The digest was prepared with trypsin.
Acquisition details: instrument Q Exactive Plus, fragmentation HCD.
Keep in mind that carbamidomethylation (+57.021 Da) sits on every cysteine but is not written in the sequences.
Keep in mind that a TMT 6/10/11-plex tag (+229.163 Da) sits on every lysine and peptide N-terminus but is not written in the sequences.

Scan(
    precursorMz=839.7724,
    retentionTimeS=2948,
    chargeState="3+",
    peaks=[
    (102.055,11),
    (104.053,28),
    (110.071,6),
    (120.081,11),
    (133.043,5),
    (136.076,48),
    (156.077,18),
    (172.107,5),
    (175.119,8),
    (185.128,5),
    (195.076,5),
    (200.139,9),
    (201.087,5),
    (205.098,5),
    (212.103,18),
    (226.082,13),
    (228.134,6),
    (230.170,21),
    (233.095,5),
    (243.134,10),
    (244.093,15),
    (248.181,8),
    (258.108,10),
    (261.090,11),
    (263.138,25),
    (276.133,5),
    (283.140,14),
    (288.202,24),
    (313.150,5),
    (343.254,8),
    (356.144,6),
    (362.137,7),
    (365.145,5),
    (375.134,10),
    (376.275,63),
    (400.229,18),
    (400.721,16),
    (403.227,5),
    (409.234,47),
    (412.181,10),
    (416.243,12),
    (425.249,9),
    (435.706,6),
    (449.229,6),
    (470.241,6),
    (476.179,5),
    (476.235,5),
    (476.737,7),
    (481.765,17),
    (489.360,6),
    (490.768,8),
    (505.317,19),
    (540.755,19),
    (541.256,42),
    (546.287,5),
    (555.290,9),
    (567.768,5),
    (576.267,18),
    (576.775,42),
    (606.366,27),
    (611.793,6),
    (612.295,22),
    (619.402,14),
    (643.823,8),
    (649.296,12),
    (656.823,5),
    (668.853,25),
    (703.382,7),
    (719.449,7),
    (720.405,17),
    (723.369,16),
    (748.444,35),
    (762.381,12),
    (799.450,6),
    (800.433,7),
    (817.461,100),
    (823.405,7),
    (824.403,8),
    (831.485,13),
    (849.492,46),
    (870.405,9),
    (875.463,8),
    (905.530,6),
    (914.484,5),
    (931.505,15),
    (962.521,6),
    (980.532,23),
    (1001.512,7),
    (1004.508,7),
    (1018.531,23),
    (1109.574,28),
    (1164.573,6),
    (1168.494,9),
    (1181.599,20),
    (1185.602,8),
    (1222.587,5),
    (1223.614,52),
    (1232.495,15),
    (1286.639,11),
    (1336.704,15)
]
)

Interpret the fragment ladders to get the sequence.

The neutral mass calculated from the precursor m/z 839.7724 and charge 3+ is 2516.295 Da.

y-ion ladder, read starting at the C-terminus, from H2O plus a proton (19.018):
y1 376.275: +357.257 = K(+229.16)
y2 505.317: +129.042 = E
y3 606.366: +101.049 = T
y4 720.405: +114.039 = N
y5 817.461: +97.056 = P
y6 931.505: +114.044 = N
y7 1018.531: +87.026 = S
y8 1181.599: +163.068 = Y
Gap from the last y ion to MH+: 1335.70 = residues not identified by this step

b series | from N-terminus | start H+ (1.007):
b1 343.254: +342.247 = L/I with the terminal +229.16
b3 619.402: +276.148 = maybe L/I + Y; order not shown
b4 748.444: +129.042 = E
b5 849.492: +101.048 = T
b6 980.532: +131.040 = M
b7 1109.574: +129.042 = E
b8 1223.614: +114.040 = N
b9 1336.704: +113.090 = L/I

What the steps support is L(276.148 Da)ETMENLYSNPNTEK; they leave the rest open. L = Leu or Ile.

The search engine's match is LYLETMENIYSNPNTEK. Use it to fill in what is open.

YL accounts for the 276.148 gap (calc. 276.147).
Peptide mass: 2516.287 Da (calculated).

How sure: very strong, 99%
Explained peaks:
376.275 y1
505.317 y2
606.366 y3
720.405 y4
817.461 y5
409.234 y5++
931.505 y6
1018.531 y7
1181.599 y8
343.254 b1
619.402 b3
748.444 b4
849.492 b5
980.532 b6
1109.574 b7
1223.614 b8
1336.704 b9
703.382 y4-NH3
799.450 y5-H2O
800.433 y5-NH3
400.229 y5-H2O++
400.721 y5-NH3++
914.484 y6-NH3
1001.512 y7-NH3
1164.573 y8-NH3
831.485 b5-H2O
962.521 b6-H2O
200.139 internal-NI-CO
212.103 internal-NP
226.082 internal-EN-H2O
228.134 internal-NI
233.095 internal-TM
243.134 internal-LE
244.093 internal-EN
261.090 internal-ME
313.150 internal-PNT
362.137 internal-ETM
365.145 internal-YSN
375.134 internal-MEN
476.179 internal-TMEN
102.055 imm E
104.053 imm M
136.076 imm Y
230.170 tag ion
Probable co-eluting peptide: TNMFM(ox)CSDPGQELIMDDLR [z=3] - y1 175.119, y2 288.202, y3 403.227, y5 649.296, b4 723.369, y6 762.381, b5 870.405, y7 875.463, y8 1004.508, b8 1232.495, y11 1286.639